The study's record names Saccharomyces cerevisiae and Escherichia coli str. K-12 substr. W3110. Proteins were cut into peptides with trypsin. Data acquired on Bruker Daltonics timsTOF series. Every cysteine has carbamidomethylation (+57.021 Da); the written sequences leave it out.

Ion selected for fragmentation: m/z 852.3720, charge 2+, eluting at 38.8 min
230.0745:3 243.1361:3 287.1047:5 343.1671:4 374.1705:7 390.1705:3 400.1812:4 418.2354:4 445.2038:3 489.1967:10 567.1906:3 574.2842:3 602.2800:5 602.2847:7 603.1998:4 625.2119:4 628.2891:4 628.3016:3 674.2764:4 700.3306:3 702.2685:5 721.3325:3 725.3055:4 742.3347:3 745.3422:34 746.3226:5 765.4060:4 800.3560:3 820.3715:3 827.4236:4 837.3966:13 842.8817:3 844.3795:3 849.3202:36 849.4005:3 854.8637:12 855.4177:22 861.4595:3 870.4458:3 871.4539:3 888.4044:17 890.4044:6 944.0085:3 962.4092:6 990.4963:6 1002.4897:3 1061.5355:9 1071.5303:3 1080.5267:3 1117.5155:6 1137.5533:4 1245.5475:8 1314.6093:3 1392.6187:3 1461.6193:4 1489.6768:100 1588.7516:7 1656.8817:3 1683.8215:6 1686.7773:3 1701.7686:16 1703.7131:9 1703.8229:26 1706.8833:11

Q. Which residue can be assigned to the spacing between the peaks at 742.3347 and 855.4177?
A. The distance between the peaks is 113.0830, which fits the residue mass of leucine or isoleucine (L/I), 113.0841.

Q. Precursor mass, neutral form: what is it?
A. 1702.729 Da. Working: subtract the proton mass 1.00728 from the m/z, then multiply by 2.

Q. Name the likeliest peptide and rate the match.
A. NDGLIDNLPQGCCVE
Estimated probability: 99%

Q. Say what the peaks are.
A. 849.3202 = y7, 855.4177 = b8, 837.3966 = b8-H2O, 962.4092 = y8, 702.2685 = int. PQGCCV, 400.1812 = b4, 725.3055 = b7-NH3, 827.4236 = a8, 628.2891 = b6, 1137.5533 = b11, 603.1998 = int. PQGCC, 1080.5267 = b10, 567.1906 = y4, 742.3347 = b7, 230.0745 = b2

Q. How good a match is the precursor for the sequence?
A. Error in ppm: +0.2 (calculated m/z 852.3718).

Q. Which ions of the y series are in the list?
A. y4, y7 and y8.

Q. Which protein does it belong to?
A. Alpha-galactosidase (melA, P06720, Escherichia coli), residues 349 to 363.

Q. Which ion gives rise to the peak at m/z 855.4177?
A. The m/z 855.4177 peak is b8, meaning the first 8 residues (NDGLIDNL), charge 1+.